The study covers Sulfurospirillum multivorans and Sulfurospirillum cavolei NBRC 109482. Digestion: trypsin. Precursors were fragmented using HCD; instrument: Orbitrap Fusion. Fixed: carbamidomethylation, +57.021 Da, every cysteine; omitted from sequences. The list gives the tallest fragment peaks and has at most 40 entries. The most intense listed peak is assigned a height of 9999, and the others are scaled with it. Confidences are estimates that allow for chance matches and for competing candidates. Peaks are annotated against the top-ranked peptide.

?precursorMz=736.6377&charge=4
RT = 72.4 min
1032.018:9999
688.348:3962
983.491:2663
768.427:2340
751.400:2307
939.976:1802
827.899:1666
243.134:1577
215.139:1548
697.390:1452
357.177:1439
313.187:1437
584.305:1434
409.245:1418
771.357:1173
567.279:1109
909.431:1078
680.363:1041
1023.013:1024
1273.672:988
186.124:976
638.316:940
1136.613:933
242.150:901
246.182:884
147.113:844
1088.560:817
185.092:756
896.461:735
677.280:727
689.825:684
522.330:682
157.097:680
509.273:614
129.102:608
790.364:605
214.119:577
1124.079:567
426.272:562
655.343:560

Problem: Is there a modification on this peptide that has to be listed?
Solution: None to report.

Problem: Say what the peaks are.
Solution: 129.102 = y1-H2O, 147.113 = y1, 157.097 = internal-VG, 185.092 = internal-PS, 186.124 = internal-NV-CO, 214.119 = internal-NV, 215.139 = a2, 242.150 = internal-GAL, 243.134 = b2, 246.182 = y2, 313.187 = internal-GALA, 357.177 = b3, 409.245 = y3, 522.330 = y4, 567.279 = b6-NH3, 584.305 = b6, 677.280 = internal-PSSFEE, 680.363 = b7-NH3, 688.348 = y17^3, 697.390 = b7, 751.400 = b8-NH3, 768.427 = b8, 896.461 = y14^2, 939.976 = y15^2, 983.491 = y16^2, 1023.013 = y17-H2O^2, 1032.018 = y17^2, 1088.560 = y18^2, 1124.079 = y19^2, 1136.613 = y9, 1273.672 = y10

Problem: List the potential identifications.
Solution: LENVGALALPSSFEEIHSHNLYLYVK
Confidence: almost certain, 99%

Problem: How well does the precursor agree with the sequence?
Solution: Calc. m/z 736.6367, error +1.3 ppm.

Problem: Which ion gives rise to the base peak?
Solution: m/z 1032.018 is labelled y17^2, which refers to the last 17 residues (PSSFEEIHSHNLYLYVK), charge 2+.